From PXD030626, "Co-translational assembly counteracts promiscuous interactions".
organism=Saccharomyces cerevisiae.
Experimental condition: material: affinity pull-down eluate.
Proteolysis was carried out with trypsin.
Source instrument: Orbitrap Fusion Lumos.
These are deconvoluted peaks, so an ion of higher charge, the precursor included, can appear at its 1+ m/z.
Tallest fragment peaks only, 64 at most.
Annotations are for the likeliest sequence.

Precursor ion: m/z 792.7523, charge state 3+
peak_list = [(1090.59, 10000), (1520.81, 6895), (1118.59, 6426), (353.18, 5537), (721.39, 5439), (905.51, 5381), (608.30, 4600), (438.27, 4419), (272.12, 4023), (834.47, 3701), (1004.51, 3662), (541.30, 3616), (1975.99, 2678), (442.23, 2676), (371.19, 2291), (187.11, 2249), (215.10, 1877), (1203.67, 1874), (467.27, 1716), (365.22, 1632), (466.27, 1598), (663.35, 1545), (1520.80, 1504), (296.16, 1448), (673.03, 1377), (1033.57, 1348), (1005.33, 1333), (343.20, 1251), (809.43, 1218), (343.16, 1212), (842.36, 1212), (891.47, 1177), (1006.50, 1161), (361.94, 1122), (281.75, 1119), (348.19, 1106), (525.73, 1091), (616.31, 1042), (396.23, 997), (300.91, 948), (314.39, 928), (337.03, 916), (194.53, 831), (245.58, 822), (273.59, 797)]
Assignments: a2 = 187.11; b2 = 215.10; b3 = 272.12; a4 = 343.20; b4-18 = 353.18; y3 = 365.22; b4 = 371.19; b5 = 442.23; b6 = 541.30; y5 = 608.30; int PGYLGQ = 616.31; y6 = 721.39; y7 = 834.47; y8 = 905.51; y9 = 1033.57; y10 = 1090.59; y11 = 1203.67; y14 = 1520.81
Potential peptides:
- DVGVAVVESPGYLGQALLDQFAK (confident, 99%)
PTMs: none
Precursor error: -0.9 ppm
Cleavages seen: 14 of 22
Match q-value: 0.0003
Source protein: Succinate--CoA ligase [ADP-forming] subunit alpha, mitochondrial (LSC1, P53598)
Taxon: Saccharomyces cerevisiae
Measured neutral mass: 2375.235 Da
Stretches of unproven order: D1-V2, V7-S9, P10-Y12, D19-Q20, F21-K23